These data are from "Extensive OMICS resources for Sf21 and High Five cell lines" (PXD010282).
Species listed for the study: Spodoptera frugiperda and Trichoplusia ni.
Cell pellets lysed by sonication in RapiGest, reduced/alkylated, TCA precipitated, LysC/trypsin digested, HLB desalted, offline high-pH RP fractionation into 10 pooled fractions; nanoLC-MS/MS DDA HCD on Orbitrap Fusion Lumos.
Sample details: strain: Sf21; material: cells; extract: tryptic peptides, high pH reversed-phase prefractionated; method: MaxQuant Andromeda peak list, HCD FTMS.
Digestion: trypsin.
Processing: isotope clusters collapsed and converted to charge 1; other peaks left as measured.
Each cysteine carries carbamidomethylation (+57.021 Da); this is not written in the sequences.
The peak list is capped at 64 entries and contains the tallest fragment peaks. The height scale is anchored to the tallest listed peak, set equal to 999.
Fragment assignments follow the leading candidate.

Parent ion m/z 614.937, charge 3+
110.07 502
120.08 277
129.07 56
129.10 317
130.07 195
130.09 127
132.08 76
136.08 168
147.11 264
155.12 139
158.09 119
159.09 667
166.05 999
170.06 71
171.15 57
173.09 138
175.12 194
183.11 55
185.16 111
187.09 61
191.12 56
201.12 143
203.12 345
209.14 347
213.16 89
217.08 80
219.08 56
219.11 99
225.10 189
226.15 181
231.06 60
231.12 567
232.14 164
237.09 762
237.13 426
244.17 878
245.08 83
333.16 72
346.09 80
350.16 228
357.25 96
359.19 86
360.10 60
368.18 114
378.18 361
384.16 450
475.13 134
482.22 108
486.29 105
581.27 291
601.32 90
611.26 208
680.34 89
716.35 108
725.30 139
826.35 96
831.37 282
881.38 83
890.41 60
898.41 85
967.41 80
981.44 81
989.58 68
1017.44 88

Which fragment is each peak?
[(147.11, "y1 +K"), (244.17, "y2 +P"), (357.25, "y3 +L"), (486.29, "y4 +E"), (601.32, "y5 +D"), (716.35, "y6 +D"), (831.37, "y7 +D"), (237.13, "b2 +HV"), (368.18, "b3 +M"), (482.22, "b4 +N"), (611.26, "b5 +E"), (725.30, "b6 +N"), (826.35, "b7 +T"), (129.10, "y1-H2O"), (130.09, "y1-NH3"), (226.15, "y2-H2O"), (350.16, "b3-H2O"), (209.14, "a2"), (346.09, "int DDD"), (360.10, "int DDE"), (475.13, "int DDDE"), (110.07, "imm. H"), (159.09, "imm. W")]

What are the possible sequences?
HVMNENTWDDDELPK
How sure: 0.99

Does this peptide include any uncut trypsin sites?
No missed sites.

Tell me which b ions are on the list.
b2, b3, b4, b5, b6 and b7.